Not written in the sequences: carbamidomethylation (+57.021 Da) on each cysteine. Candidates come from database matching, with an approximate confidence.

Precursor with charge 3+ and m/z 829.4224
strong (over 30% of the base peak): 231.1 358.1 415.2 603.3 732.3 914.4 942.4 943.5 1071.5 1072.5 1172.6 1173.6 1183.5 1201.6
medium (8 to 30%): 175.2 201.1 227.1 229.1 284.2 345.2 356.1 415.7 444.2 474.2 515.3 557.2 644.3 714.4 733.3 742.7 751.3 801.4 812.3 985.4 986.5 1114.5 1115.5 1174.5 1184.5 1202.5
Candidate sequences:
1. LDEIKDSLAESITELPEEEAVR - 99%
Mods: none; Share of listed intensity explained: 71%; Bond coverage: 17 of 21; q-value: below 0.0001; Organism: Trichodesmium erythraeum; Measured neutral mass: 2485.245 Da; Residues the ladder does not order: L1-D2, I4-D6, A20-V21
Explained peaks: {"y1": 175.2, "a2": 201.1, "b2": 229.1, "y3": 345.2, "b3": 358.1, "y7++": 415.2, "y4": 474.2, "y5": 603.3, "b6": 714.4, "y6": 732.3, "y13++": 751.3, "b7": 801.4, "y7-NH3": 812.3, "b8": 914.4, "y8": 942.4, "y8 isotope": 943.5, "b9": 985.4, "y9": 1071.5, "y9 isotope": 1072.5, "b10": 1114.5, "b10 isotope": 1115.5, "y10": 1172.6, "b11-H2O": 1183.5, "b11-H2O isotope": 1184.5, "b11": 1201.6, "b11 isotope": 1202.5}

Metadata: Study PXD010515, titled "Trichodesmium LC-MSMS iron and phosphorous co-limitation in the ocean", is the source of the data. The specimen is from Trichodesmium erythraeum IMS101. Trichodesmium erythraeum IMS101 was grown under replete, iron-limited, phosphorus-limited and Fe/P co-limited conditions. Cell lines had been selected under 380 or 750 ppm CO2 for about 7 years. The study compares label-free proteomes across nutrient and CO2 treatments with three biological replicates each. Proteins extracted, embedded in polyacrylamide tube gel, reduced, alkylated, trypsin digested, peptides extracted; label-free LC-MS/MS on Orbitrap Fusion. Experimental condition: strain: IMS101. The enzyme used for digestion was trypsin. The mass spectrometer used for acquisition was Orbitrap Fusion. Expect fragment mass errors of up to 0.5 m/z.